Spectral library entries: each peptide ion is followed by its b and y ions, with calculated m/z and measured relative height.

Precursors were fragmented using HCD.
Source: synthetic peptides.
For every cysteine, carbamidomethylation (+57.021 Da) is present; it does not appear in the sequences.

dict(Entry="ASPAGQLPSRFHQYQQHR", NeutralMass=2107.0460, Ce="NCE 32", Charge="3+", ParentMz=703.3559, peak_list={159.0764: (95, "b2"), 175.1190: (143, "y1"), 256.1292: (48, "b3"), 327.1663: (48, "b4"), 430.2121: (24, "y6++"), 731.3583: (71, "y5"), 742.3687: (1000, "y11++"), 798.9108: (357, "y12++"), 859.4169: (71, "y6"), 862.9401: (191, "y13++"), 891.4507: (857, "y14++"), 926.9693: (571, "y15++"), 967.4744: (95, "b17++"), 975.4957: (452, "y16++")})

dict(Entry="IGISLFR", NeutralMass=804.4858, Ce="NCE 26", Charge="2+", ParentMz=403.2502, peak_list={171.1128: (130, "b2"), 175.1190: (40, "y1"), 284.1969: (20, "b3"), 318.1974: (30, "y5++"), 322.1874: (40, "y2"), 435.2714: (80, "y3"), 522.3035: (600, "y4"), 635.3875: (260, "y5"), 692.4090: (1000, "y6")})

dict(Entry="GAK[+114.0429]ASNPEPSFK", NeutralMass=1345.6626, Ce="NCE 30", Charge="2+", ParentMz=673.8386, peak_list={129.0659: (20, "b2"), 147.1128: (90, "y1"), 294.1812: (90, "y2"), 371.2037: (710, "b3"), 381.2133: (70, "y3"), 442.2408: (290, "b4"), 478.2660: (910, "y4"), 529.2729: (80, "b5"), 607.3086: (60, "y5"), 609.8093: (410, "y10++"), 643.3158: (100, "b6"), 645.3279: (90, "y11++"), 704.3614: (750, "y6"), 818.4043: (210, "y7"), 869.4112: (120, "b8"), 905.4363: (740, "y8"), 976.4734: (1000, "y9"), 1053.4960: (20, "b10"), 1200.5643: (30, "b11"), 1218.6113: (30, "y10")})

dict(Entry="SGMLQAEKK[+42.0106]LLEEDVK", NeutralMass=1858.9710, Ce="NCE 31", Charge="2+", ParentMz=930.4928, peak_list={147.1128: (390, "y1"), 246.1812: (810, "y2"), 276.1013: (1000, "b3"), 361.2082: (300, "y3"), 389.1853: (350, "b4"), 490.2508: (310, "y4"), 508.2657: (170, "b9++"), 517.2439: (180, "b5"), 564.8077: (130, "b10++"), 572.3346: (30, "y9++"), 588.2810: (190, "b6"), 619.2933: (450, "y5"), 672.3745: (80, "y11++"), 717.3236: (170, "b7"), 732.3774: (420, "y6"), 736.4037: (190, "y12++"), 792.9458: (380, "y13++"), 807.9058: (100, "b14++"), 845.4615: (390, "y7"), 858.4661: (160, "y14++"), 886.9767: (50, "y15++"), 1015.5670: (820, "y8"), 1128.6082: (490, "b10"), 1143.6620: (420, "y9"), 1241.6923: (220, "b11"), 1272.7046: (450, "y10"), 1343.7417: (790, "y11"), 1370.7349: (100, "b12"), 1471.8003: (310, "y12"), 1499.7775: (50, "b13"), 1584.8843: (90, "y13"), 1614.8043: (330, "b14")})

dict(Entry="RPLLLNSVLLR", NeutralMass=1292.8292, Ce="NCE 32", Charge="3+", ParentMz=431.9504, peak_list={175.1190: (310, "y1"), 201.1472: (20, "y3++"), 254.1611: (60, "b2"), 288.2030: (250, "y2"), 297.2103: (10, "b5++"), 354.2318: (20, "b6++"), 367.2452: (310, "b3"), 397.7478: (20, "b7++"), 401.2871: (1000, "y3"), 480.3293: (990, "b4"), 500.3555: (260, "y4"), 569.3713: (20, "y10++"), 587.3875: (350, "y5"), 593.4133: (420, "b5"), 701.4304: (340, "y6"), 707.4563: (200, "b6"), 794.4883: (140, "b7"), 814.5145: (40, "y7"), 893.5567: (20, "b8")})

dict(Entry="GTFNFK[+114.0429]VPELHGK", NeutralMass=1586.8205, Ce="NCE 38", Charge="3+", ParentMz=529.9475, peak_list={147.1128: (20, "y1"), 159.0764: (80, "b2"), 204.1343: (120, "y2"), 306.1448: (10, "b3"), 340.6899: (250, "y6++"), 341.1932: (460, "y3"), 390.2242: (50, "y7++"), 420.1878: (30, "b4"), 454.2773: (210, "y4"), 511.2931: (10, "y8++"), 567.2562: (60, "b5"), 583.3198: (140, "y5"), 584.8273: (30, "y9++"), 680.3726: (1000, "y6"), 779.4410: (180, "y7"), 809.3940: (60, "b6"), 1021.5789: (30, "y8"), 1168.6473: (10, "y9")})

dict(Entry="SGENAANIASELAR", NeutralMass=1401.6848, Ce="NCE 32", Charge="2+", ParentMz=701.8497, peak_list={145.0608: (110, "b2"), 175.1190: (110, "y1"), 246.1561: (90, "y2"), 274.1034: (150, "b3"), 359.2401: (110, "y3"), 388.1463: (100, "b4"), 459.1834: (220, "b5"), 488.2827: (80, "y4"), 530.2205: (80, "b6"), 575.3148: (330, "y5"), 644.2634: (30, "b7"), 646.3519: (1000, "y6"), 757.3475: (50, "b8"), 759.4359: (390, "y7"), 873.4789: (720, "y8"), 944.5160: (770, "y9"), 1015.5531: (250, "y10"), 1129.5961: (140, "y11")})

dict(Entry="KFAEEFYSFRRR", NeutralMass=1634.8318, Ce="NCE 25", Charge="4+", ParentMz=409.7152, peak_list={175.1190: (60, "y1"), 241.1454: (10, "y5+++"), 276.1707: (20, "b2"), 295.4998: (120, "y6+++"), 317.6984: (20, "y4++"), 344.5226: (200, "y7+++"), 347.2078: (70, "b3"), 361.2144: (420, "y5++"), 387.5368: (20, "y8+++"), 442.7461: (1000, "y6++"), 454.2301: (70, "y10+++"), 476.2504: (150, "b4"), 503.2529: (160, "y11+++"), 516.2803: (540, "y7++"), 580.8016: (220, "y8++"), 605.2930: (250, "b5"), 645.3229: (220, "y9++"), 680.8415: (120, "y10++"), 752.3614: (40, "b6")})

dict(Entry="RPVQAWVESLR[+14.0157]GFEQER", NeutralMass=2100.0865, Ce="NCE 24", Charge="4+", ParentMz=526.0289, peak_list={175.1190: (10, "y1"), 241.1477: (50, "b4++"), 254.1611: (60, "b2"), 276.6663: (50, "b5++"), 353.2296: (60, "b3"), 369.7059: (190, "b6++"), 419.2401: (60, "b7++"), 432.2201: (10, "y3"), 455.2370: (60, "y11+++"), 481.2881: (110, "b4"), 483.7614: (20, "b8++"), 517.2634: (60, "y12+++"), 524.7803: (40, "y8++"), 552.3253: (400, "b5"), 568.2964: (230, "y9++"), 632.8177: (1000, "y10++"), 682.3519: (890, "y11++"), 738.4045: (220, "b6"), 765.3526: (10, "y6"), 775.3915: (200, "y12++"), 810.9101: (140, "y13++"), 837.4730: (30, "b7")})

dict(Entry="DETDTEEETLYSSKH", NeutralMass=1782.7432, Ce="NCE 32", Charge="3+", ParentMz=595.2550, peak_list={156.0768: (1000, "y1"), 245.0768: (770, "b2"), 284.1717: (60, "y2"), 311.1532: (110, "y5++"), 346.1245: (110, "b3"), 367.6952: (40, "y6++"), 371.2037: (90, "y3"), 418.2191: (50, "y7++"), 458.2358: (390, "y4"), 461.1514: (30, "b4"), 482.7404: (40, "y8++"), 547.2617: (100, "y9++"), 611.7830: (80, "y10++"), 621.2991: (570, "y5"), 662.3068: (250, "y11++"), 719.8203: (220, "y12++"), 734.3832: (240, "y6"), 770.3441: (390, "y13++"), 835.4308: (230, "y7"), 964.4734: (180, "y8"), 1093.5160: (180, "y9"), 1222.5586: (60, "y10"), 1323.6063: (20, "y11")})

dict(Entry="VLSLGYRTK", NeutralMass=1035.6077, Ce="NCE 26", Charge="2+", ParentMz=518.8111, peak_list={147.1128: (40, "y1"), 213.1598: (330, "b2"), 248.1605: (30, "y2"), 300.1918: (140, "b3"), 369.2189: (30, "y6++"), 404.2616: (10, "y3"), 412.7349: (380, "y7++"), 469.2769: (260, "y8++"), 567.3250: (60, "y4"), 624.3464: (400, "y5"), 737.4304: (190, "y6"), 824.4625: (1000, "y7"), 937.5466: (70, "y8")})

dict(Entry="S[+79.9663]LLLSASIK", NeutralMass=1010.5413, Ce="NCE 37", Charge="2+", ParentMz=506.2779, peak_list={147.1128: (250, "y1"), 260.1969: (160, "y2"), 281.0897: (100, "b2"), 347.2289: (200, "y3"), 394.1738: (130, "b3"), 418.2660: (140, "y4"), 505.2980: (670, "y5"), 618.3821: (1000, "y6"), 731.4662: (470, "y7"), 844.5502: (40, "y8")})